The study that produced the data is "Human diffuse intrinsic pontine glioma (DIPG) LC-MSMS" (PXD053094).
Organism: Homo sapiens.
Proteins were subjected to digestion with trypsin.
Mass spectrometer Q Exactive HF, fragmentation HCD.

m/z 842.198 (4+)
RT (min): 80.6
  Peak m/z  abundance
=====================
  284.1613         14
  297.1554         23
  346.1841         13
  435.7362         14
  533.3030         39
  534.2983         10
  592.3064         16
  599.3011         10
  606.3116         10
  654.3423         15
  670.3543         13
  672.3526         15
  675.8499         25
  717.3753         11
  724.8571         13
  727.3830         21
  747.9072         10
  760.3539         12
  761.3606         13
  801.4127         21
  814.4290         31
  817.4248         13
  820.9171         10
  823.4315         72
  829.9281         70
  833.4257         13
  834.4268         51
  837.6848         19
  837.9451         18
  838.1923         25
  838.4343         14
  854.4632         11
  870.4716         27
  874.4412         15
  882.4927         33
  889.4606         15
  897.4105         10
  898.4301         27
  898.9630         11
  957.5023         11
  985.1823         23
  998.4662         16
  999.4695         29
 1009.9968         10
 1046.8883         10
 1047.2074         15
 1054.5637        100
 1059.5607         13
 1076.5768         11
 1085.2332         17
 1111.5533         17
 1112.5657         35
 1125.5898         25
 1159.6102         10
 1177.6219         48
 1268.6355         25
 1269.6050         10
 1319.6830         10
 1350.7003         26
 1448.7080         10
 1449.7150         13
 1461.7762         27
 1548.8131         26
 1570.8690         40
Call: LNSVQSSERPLFLVHPIEGSTTVFH[+57.0215]SLASR
Reliability: long shot, 35%
Neutral mass: 3364.763 Da
Identified fragments: 297.1554 = b_3-H2O, 533.3030 = y_5, 599.3011 = y_16³⁺, 606.3116 = b_11²⁺, 724.8571 = y_13²⁺, 727.3830 = y_6, 820.9171 = y_15-H2O²⁺, 829.9281 = y_15²⁺, 837.6848 = precursor-H2O⁴⁺, 837.9451 = precursor-NH3⁴⁺, 838.1923 = precursor-NH3⁴⁺ isotope, 854.4632 = b_15²⁺, 874.4412 = y_7, 889.4606 = y_16-H2O²⁺, 1046.8883 = y_28³⁺, 1125.5898 = y_20-H2O²⁺, 1319.6830 = y_12, 1448.7080 = y_13, 1449.7150 = y_13 isotope, 1570.8690 = b_14